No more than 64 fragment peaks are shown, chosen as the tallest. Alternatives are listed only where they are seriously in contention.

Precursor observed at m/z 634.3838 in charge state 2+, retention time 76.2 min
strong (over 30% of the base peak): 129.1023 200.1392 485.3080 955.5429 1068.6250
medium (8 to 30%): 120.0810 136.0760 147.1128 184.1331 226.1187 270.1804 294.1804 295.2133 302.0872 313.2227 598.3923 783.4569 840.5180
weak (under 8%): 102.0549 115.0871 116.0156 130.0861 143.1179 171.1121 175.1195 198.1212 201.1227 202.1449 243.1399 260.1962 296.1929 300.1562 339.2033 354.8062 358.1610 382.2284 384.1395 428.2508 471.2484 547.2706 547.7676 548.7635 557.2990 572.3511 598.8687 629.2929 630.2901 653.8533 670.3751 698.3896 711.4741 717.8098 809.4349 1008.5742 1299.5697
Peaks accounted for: 147.11 is y1 +K, 260.20 is y2 +I, 485.31 is y4 +PQ, 598.39 is y5 +L, 711.47 is y6 +I, 840.52 is y7 +E, 955.54 is y8 +D, 1068.63 is y9 +I, 598.87 is y10^2 +K, 200.14 is b2 +AK, 313.22 is b3 +I, 428.25 is b4 +D, 557.30 is b5 +E, 670.38 is b6 +I, 783.46 is b7 +L, 1008.57 is b9 +PQ, 129.10 is y1-H2O, 130.09 is y1-NH3, 295.21 is b3-H2O, 296.19 is b3-NH3, 226.12 is internal-PQ, 339.20 is internal-LPQ, 358.16 is internal-IDE, 102.05 is immonium E
Top hit: AKIDEILPQIK (prob. 99%)
Chemical formula: C58H102N14O17 | Calculated monoisotopic mass: 1266.7547 Da | Error: -1.3 ppm | Backbone bonds with an ion: 9 of 10 | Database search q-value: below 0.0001 | From protein: Tagatose-6-phosphate kinase (BSQ49_00325, A0A3Q8CAS1) | Observed mass: 1266.753 Da | Residues whose order the peaks leave open: P8-Q9

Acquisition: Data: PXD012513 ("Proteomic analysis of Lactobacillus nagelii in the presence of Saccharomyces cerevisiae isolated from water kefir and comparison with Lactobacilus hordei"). The digest was prepared with trypsin. Instrument: Q Exactive HF, HCD.